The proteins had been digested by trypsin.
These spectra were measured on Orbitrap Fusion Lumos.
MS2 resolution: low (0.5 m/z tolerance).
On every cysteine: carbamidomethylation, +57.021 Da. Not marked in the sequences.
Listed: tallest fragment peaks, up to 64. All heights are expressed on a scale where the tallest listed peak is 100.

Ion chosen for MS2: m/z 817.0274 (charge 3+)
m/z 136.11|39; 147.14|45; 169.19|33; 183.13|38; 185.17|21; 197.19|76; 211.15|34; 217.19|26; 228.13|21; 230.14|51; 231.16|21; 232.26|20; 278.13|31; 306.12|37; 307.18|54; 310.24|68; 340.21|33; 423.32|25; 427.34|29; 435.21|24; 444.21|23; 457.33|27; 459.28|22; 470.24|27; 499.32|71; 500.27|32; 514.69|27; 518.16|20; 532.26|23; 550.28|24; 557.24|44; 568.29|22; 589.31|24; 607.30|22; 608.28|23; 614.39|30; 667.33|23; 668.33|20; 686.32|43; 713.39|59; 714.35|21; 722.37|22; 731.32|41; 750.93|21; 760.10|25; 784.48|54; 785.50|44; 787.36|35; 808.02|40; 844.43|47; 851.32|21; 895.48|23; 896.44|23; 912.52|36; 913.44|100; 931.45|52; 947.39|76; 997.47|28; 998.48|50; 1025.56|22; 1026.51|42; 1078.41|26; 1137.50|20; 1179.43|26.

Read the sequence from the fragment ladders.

Precursor: m/z 817.0274; charge: 3+; neutral mass: 2448.060 Da.

y series, read from the C-terminus, starting from water plus a proton (19.018):
y1 147.14: +128.12 = K/Q
y2 307.18: +160.04 = C(+57.02)
y3 470.24: +163.06 = Y
y4 557.24: +87.00 = S
y5 686.32: +129.08 = E
y6 787.36: +101.04 = T
y7 947.39: +160.03 = C(+57.02)
y8 1078.41: +131.02 = M
y9 1179.43: +101.02 = T
Between the last y ion and the whole peptide (MH+): 1269.64 = unidentified residues

b series read N-terminus first; origin at a proton (1.007):
b? 568.29: +567.28 = unidentified residues
b? 731.32: +163.03 = Y
b? 844.43: +113.11 = L/I
b? 931.45: +87.02 = S

From b 931.45, y 1179.43 and the neutral mass: 339.19 = unidentified residues

Together the steps give <gap 567.28>YLS<gap 339.19>TMCTESYC(K/Q), with each open stretch written as its mass. L is written for L/I.

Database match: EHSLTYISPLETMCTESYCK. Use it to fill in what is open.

567.28 = EHSLT (calculated 567.265)
339.19 = PLE (calculated 339.179)
Peptide mass: 2448.065 Da (calculated).

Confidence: very strong, 99%
Fragment matches:
  136.11 Y immonium
  147.14 y1
  307.18 y2
  470.24 y3
  514.69 b9(2+)
  550.28 b5-H2O
  557.24 y4
  568.29 b5
  686.32 y5
  713.39 b6-H2O
  714.35 b6-H2O+i
  731.32 b6
  750.93 y12-H2O(2+)
  760.10 y12(2+)
  787.36 y6
  844.43 b7
  913.44 b8-H2O
  931.45 b8
  947.39 y7
  1078.41 y8
  1179.43 y9